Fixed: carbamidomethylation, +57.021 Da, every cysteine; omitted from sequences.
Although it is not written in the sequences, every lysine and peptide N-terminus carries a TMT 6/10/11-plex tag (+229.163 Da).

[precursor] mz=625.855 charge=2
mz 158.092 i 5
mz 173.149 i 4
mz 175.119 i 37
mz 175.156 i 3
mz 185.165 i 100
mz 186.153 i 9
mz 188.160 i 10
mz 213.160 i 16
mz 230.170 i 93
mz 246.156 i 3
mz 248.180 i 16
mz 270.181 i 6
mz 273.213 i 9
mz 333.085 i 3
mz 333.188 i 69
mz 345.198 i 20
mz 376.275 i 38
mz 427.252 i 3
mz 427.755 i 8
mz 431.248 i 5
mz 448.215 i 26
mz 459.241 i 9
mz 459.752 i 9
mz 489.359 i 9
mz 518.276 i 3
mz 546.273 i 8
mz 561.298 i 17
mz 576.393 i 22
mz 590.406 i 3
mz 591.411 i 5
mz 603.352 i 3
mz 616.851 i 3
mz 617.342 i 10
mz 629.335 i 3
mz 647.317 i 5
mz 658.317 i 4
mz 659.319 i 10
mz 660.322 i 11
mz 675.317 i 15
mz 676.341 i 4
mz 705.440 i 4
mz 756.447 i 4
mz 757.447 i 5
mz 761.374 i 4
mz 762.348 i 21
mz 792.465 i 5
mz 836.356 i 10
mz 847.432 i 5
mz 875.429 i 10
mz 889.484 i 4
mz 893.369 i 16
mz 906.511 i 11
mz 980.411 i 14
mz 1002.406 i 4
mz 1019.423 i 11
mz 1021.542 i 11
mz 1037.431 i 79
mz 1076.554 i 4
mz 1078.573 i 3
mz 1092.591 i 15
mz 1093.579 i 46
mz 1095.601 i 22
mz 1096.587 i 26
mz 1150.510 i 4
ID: DNSESLK, probability 99%
Mods: only the fixed ones | Elemental formula: C47[13C]8H93N11[15N]2O19 | Monoisotopic mass: 1249.6920 Da | Explained intensity: 31% | Bond coverage: 6 of 6 | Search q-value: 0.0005 | Organism: Homo sapiens
What each peak is: 230.17 (intact tag), 345.20 (b1), 376.28 (y1), 431.25 (a2), 459.24 (b2), 489.36 (y2), 518.28 (a3), 546.27 (b3), 576.39 (y3), 616.85 (precursor-H2O^2+), 617.34 (precursor-NH3^2+), 647.32 (a4), 675.32 (b4), 705.44 (y4), 762.35 (b5), 792.47 (y5), 847.43 (a6), 875.43 (b6), 889.48 (y6-NH3), 906.51 (y6)

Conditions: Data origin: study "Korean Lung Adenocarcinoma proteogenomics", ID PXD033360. The sample under study is from Homo sapiens. Sample details: material: lung tissue; clinical group: never-smoker lung adenocarcinoma without EGFR or ALK alteration; extract: tryptic peptides, high-pH reversed-phase fraction, global proteome; fraction: 23. The digest was prepared with trypsin. Fragmentation was carried out by HCD, with Q Exactive as the instrument.